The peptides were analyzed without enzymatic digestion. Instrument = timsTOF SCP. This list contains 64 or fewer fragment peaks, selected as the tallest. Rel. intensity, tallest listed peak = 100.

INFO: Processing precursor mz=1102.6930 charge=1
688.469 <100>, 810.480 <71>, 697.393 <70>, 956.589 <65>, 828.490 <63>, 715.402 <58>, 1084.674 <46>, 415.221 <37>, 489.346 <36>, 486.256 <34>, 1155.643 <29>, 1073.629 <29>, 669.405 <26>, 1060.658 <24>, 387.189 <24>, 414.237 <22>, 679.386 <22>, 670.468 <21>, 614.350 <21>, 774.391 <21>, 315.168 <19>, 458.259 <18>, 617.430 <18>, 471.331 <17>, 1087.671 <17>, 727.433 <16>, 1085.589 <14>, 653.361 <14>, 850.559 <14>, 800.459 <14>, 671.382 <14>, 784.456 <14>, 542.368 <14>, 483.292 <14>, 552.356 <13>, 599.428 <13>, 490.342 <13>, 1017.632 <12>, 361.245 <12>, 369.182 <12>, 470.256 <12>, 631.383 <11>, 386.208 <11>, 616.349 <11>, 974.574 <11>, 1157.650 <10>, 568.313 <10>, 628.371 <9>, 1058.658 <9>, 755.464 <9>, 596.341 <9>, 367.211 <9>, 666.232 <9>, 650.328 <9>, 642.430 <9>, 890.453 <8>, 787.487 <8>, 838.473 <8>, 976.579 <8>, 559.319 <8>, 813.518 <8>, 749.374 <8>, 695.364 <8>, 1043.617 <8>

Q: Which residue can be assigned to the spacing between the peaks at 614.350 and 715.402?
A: The spacing comes out at 101.052. That corresponds to threonine (T), residue mass 101.048.

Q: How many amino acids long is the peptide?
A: It has 10 residues.

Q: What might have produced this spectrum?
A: TVVDAKTLKK
Posterior probability: 0.99
Could also be: none close

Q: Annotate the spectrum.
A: y6 at 688.469, b8-H2O at 810.480, b7-H2O at 697.393, b9 at 956.589, b8 at 828.490, b7 at 715.402, prec-H2O at 1084.674, b4 at 415.221, y4 at 489.346, b5 at 486.256, VDAK internal at 414.237, y6-H2O at 670.468, b6 at 614.350, DAK internal at 315.168, a5 at 458.259, y5 at 617.430, y4-H2O at 471.331, y5-H2O at 599.428, y4 isotope at 490.342, b6-H2O at 596.341

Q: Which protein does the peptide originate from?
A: X-ray repair cross-complementing protein 5 (XRCC5, P13010), residues 277 to 286.

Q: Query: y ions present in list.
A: y4, y5 and y6.